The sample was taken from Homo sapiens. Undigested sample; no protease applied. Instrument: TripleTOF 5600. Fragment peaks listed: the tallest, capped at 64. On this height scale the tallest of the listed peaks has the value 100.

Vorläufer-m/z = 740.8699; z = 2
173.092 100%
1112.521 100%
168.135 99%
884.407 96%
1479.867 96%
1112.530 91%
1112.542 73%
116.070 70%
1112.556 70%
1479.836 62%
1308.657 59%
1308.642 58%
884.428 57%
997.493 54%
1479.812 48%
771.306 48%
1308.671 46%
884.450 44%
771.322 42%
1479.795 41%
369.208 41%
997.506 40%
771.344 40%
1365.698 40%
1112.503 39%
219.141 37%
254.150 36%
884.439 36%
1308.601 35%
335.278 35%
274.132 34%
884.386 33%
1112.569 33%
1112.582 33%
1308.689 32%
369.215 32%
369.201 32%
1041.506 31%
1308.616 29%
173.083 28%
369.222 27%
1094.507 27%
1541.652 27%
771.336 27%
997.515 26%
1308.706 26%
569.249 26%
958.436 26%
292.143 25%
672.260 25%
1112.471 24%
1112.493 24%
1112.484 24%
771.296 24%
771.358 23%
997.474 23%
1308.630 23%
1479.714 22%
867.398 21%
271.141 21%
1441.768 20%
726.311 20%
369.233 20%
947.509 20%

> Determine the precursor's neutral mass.
The value is 1479.725 Da, the product of (m/z − 1.00728) and 2.

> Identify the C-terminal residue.
Proline, P.

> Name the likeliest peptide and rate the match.
GPHNYCVILDPVGP
P(correct): 0.99

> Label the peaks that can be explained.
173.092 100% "y2"
1112.521 100% "b10"
168.135 99% "?"
884.407 96% "b8"
1479.867 96% "?"
1112.530 91% "?"
1112.542 73% "?"
116.070 70% "y1"
1112.556 70% "?"
1479.836 62% "?"
1308.657 59% "?"
1308.642 58% "b12"
884.428 57% "?"
997.493 54% "b9"
1479.812 48% "?"
771.306 48% "?"
1308.671 46% "?"
884.450 44% "?"
771.322 42% "b7"
1479.795 41% "?"
369.208 41% "?"
997.506 40% "?"
771.344 40% "?"
1365.698 40% "?"
1112.503 39% "?"
219.141 37% "?"
254.150 36% "y3-H2O"
884.439 36% "?"
1308.601 35% "?"
335.278 35% "?"
274.132 34% "b3-H2O"
884.386 33% "?"
1112.569 33% "?"
1112.582 33% "?"
1308.689 32% "?"
369.215 32% "y4"
369.201 32% "?"
1041.506 31% "?"
1308.616 29% "?"
173.083 28% "?"
369.222 27% "?"
1094.507 27% "b10-H2O"
1541.652 27% "?"
771.336 27% "?"
997.515 26% "?"
1308.706 26% "?"
569.249 26% "b5"
958.436 26% "?"
292.143 25% "b3"
672.260 25% "b6"
1112.471 24% "?"
1112.493 24% "?"
1112.484 24% "?"
771.296 24% "?"
771.358 23% "?"
997.474 23% "?"
1308.630 23% "?"
1479.714 22% "?"
867.398 21% "b8-NH3"
271.141 21% "?"
1441.768 20% "?"
726.311 20% "?"
369.233 20% "?"
947.509 20% "?"

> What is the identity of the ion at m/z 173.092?
m/z 173.092 represents y2, namely the last 2 residues (GP), charge 1+.

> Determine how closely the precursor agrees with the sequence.
Calculation gives m/z 740.8663, hence an error of +4.9 ppm.

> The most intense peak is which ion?
m/z 173.092 corresponds to y2, i.e. the last 2 residues (GP), charge 1+.